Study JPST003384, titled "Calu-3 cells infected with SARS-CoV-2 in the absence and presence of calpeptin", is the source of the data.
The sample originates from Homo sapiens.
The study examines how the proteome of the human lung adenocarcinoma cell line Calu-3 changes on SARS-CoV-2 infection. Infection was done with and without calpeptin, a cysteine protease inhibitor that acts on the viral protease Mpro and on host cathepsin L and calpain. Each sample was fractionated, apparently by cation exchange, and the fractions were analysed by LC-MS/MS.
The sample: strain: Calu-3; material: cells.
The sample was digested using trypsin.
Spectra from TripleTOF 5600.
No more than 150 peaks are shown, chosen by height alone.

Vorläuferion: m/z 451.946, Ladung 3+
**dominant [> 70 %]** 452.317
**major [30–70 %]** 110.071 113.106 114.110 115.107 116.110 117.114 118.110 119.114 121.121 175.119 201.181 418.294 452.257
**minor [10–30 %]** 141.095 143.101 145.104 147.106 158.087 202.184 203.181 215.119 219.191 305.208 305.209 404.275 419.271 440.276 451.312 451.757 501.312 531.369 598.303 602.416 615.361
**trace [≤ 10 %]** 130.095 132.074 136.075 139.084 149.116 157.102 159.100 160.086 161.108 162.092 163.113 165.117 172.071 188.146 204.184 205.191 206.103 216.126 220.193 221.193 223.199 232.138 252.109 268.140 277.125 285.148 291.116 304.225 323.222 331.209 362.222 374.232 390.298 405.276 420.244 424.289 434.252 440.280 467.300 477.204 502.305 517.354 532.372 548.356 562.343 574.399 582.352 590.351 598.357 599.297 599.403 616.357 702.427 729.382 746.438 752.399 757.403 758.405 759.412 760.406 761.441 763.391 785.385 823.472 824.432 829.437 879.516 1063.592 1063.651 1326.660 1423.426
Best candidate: (itraq8)-ILAHNGLVGR
Confidence: confident, 99%
Alternatives: none found
Mods: an iTRAQ 8-plex tag on the N-terminus
Chemical formula: C53[13C]7H104N19[15N]O15
Calculated mass: 1352.8195 Da
Bond coverage: 8 of 9
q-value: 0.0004
Protein match: Insulin-like growth factor 2 mRNA-binding protein 2 (IGF2BP2, Q9Y6M1)
Position in protein: 279-288
Taxon: Homo sapiens
Neutral mass: 1352.816 Da
Order taken from the database: G6-L7
Identified fragments: y1 175.119 | y2 232.138 | y3 331.209 | y5 501.312 | y6 615.361 | y7 752.399 | b1 418.294 | b2 531.369 | b3 602.416 | b9++ 590.351 | a1 390.298 | imm. H 110.071 | cleaved tag 305.209 | reporter ion 113.106 | reporter ion 114.110 | reporter ion 115.107 | reporter ion 116.110 | reporter ion 117.114 | reporter ion 118.110 | reporter ion 119.114 | reporter ion 121.121 | b2 M+1 532.372